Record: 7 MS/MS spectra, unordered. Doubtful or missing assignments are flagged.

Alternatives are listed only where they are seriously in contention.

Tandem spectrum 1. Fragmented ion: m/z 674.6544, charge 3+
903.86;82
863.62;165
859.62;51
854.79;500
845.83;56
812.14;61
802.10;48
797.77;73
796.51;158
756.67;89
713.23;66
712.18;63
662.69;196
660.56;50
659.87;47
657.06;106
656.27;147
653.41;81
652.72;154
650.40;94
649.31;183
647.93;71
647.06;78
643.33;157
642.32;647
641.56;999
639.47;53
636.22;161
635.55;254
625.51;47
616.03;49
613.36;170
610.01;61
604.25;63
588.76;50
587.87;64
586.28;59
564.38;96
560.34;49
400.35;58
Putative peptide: SKSQSSGSS[Phospho]ATHPISVPGAR as its M+1 isotope [25%] / SKSQSSGSSAT[Phospho]HPISVPGAR as its M+1 isotope [10%] / SKSQSSGS[Phospho]SATHPISVPGAR as its M+1 isotope [10%] / S[Phospho]KSQSSGSSATHPISVPGAR as its M+1 isotope [5%] / anything else [50%]
What each peak is for the first candidate:
400.35: y4+
564.38: b12-H3PO4++
586.28: y6+
587.87: y12-H3PO4++
613.36: b12++
641.56: parent-H3PO4+++
652.72: b13-H2O++
659.87: y14-H3PO4++
796.51: y8+
854.79: y18-H3PO4++
903.86: y18++

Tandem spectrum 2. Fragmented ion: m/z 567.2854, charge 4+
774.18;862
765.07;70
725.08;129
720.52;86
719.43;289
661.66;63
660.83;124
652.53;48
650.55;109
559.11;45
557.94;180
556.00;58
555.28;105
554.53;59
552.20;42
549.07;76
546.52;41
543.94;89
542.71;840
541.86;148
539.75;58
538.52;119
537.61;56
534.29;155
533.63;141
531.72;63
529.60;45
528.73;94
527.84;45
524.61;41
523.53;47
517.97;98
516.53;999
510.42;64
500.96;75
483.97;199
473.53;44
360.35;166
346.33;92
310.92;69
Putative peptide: APKPEPVPEPKEPS[Phospho]PEKNSK as its M+1 isotope [60%] / APKPEPVPEPKEPSPEKNS[Phospho]K as its M+1 isotope [30%]
Protein match: Serine/arginine repetitive matrix protein 1 (Srrm1, Q52KI8) | Residues: 247-266
What each peak is for the first candidate:
360.35: b7++
516.53: y13+++
542.71: parent-H3PO4++++
650.55: b12++
660.83: y11++
719.43: b7+
720.52: b7+ isotope
725.08: y13-H3PO4++ or y12++
774.18: y13++

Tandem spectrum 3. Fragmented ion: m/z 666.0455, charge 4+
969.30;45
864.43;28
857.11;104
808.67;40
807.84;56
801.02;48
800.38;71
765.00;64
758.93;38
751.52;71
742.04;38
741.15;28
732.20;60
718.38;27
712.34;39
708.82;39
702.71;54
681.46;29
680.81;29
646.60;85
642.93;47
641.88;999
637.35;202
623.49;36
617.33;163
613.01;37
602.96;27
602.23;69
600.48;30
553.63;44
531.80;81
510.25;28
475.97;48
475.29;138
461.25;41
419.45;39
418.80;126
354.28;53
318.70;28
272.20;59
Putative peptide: ARVDHGAEIITQS[Phospho]PSRS[Phospho]SVAS[Phospho]PR [30%] / ARVDHGAEIITQS[Phospho]PSRSS[Phospho]VAS[Phospho]PR [25%] / ARVDHGAEIITQS[Phospho]PS[Phospho]RSSVAS[Phospho]PR [20%] / anything else [25%]
What each peak is for the first candidate:
272.20: y2+
418.80: b8++
461.25: y8-H3PO4++
475.29: b9++
531.80: b10++
641.88: parent-H3PO4++++
646.60: b12++
680.81: b13-H3PO4++
751.52: y13-H3PO4++
800.38: y13++
807.84: y14-H3PO4++
857.11: y14++

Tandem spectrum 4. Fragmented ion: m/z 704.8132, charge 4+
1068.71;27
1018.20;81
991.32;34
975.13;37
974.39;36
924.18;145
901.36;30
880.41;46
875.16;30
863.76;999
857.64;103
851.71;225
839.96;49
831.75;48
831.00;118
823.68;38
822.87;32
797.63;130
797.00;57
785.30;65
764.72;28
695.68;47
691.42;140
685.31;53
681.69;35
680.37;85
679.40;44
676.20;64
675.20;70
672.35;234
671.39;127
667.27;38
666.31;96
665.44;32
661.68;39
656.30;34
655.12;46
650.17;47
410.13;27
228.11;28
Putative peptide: NLAKPGVTSTSDS[Phospho]EDEDDQEGEKKR as its M+1 isotope [85%] / NLAKPGVTSTS[Phospho]DSEDEDDQEGEKKR as its M+1 isotope [10%]
Matched intensity: 42% | Protein match: PC4 and SFRS1-interacting protein (Psip1, Q99JF8) | Residues: 262-286 | Order not fixed by the main ion series: N1-L2, A3-T8, S13-R25
What each peak is for the first candidate:
228.11: b2+
685.31: b14-H3PO4++
822.87: y13++
857.64: y23-H2O+++ or y7-NH3+
863.76: y23+++
880.41: y14++
924.18: y15++
974.39: y16++
1018.20: y17++

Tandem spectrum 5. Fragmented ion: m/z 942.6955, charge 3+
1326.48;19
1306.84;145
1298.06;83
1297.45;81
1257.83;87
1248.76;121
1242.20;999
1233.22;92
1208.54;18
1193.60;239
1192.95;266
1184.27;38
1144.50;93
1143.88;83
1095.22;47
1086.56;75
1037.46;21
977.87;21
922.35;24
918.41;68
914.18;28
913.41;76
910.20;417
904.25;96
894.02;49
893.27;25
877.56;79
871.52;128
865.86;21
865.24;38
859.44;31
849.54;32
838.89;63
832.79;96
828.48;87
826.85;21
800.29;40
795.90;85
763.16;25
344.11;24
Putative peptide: TLEPVDTEEDS[Phospho]DAS[Phospho]DEDS[Phospho]LHLLR [80%] / anything else [20%]
What each peak is:
344.11: b3+
795.90: y20-H3PO4+++ or y19+++
828.48: y20+++
838.89: y21-H3PO4+++
849.54: y13++
871.52: y21+++
910.20: parent-H3PO4+++
922.35: y15-H3PO4++
1037.46: y17-H3PO4++
1086.56: y17++
1095.22: y18-H3PO4++
1143.88: y18++
1192.95: y20-H3PO4++
1193.60: y19++
1233.22: y20-H2O++
1242.20: y20++
1257.83: y21-H3PO4++
1297.45: y21-H2O++
1306.84: y21++

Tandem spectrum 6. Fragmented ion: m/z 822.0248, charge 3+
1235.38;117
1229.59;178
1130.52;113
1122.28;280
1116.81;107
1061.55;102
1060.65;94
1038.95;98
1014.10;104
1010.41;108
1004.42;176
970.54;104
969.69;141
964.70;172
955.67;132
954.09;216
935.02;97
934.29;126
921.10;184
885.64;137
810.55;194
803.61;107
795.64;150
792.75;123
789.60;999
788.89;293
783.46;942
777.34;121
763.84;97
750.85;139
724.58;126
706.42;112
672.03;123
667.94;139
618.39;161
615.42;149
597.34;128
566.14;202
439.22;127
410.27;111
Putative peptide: GRLTPS[Phospho]PDIIVLS[Phospho]DNEASS[Phospho]PR [55%] / GRLT[Phospho]PSPDIIVLS[Phospho]DNEASS[Phospho]PR [20%] / GRLTPS[Phospho]PDIIVLS[Phospho]DNEAS[Phospho]SPR [10%] / anything else [15%]
Protein match: Transcriptional repressor p66-beta (Gatad2b, Q8VHR5) | Residues: 118-138
What each peak is for the first candidate:
410.27: b4-H2O+
439.22: y3+
597.34: y5+
615.42: b11++
618.39: y10++
667.94: y11++
672.03: b12++
706.42: b13-H3PO4++
724.58: y12++
763.84: b14-H3PO4++
789.60: parent-H3PO4+++
885.64: b16-H3PO4++
921.10: b17-H3PO4++
964.70: b18-H3PO4++
1060.65: y18-H2O++
1122.28: y9+
1130.52: b10+
1229.59: b11+
1235.38: y10+

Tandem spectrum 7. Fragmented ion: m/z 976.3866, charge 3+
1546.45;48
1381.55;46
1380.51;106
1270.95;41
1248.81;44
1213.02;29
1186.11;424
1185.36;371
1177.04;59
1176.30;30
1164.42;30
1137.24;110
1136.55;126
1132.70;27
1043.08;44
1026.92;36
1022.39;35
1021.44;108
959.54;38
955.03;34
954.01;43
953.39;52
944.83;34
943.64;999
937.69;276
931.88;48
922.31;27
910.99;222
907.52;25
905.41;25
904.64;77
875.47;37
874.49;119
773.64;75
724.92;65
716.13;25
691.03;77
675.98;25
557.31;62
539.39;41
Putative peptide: M[Oxidation]GQAGS[Phospho]TIS[Phospho]NSHAQPFDFPDDSQNAK as its M+1 isotope [40%] / M[Oxidation]GQAGS[Phospho]T[Phospho]ISNSHAQPFDFPDDSQNAK as its M+1 isotope [25%] / M[Oxidation]GQAGST[Phospho]IS[Phospho]NSHAQPFDFPDDSQNAK as its M+1 isotope [10%] / M[Oxidation]GQAGS[Phospho]TISNS[Phospho]HAQPFDFPDDSQNAK as its M+1 isotope [5%] / anything else [20%]
Protein match: Gap junction alpha-1 protein (Gja1, P23242) | Residues: 320-345
What each peak is for the first candidate:
691.03: y12++
724.92: b14-H3PO4++
874.49: y8+
875.47: y8+ isotope
904.64: b17-H3PO4++
943.64: parent-H3PO4+++
953.39: b17++
959.54: y17++
1021.44: y9+
1022.39: y9+ isotope
1043.08: y18++
1136.55: y10+
1185.36: b22-H3PO4++
1213.02: y22-H3PO4++
1380.51: y12+
1381.55: y12+ isotope
1546.45: b14+

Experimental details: The material is from Mus musculus. The protease here was trypsin. Measured on LTQ Orbitrap. Fragment masses are of low resolution, good to about 0.5 m/z.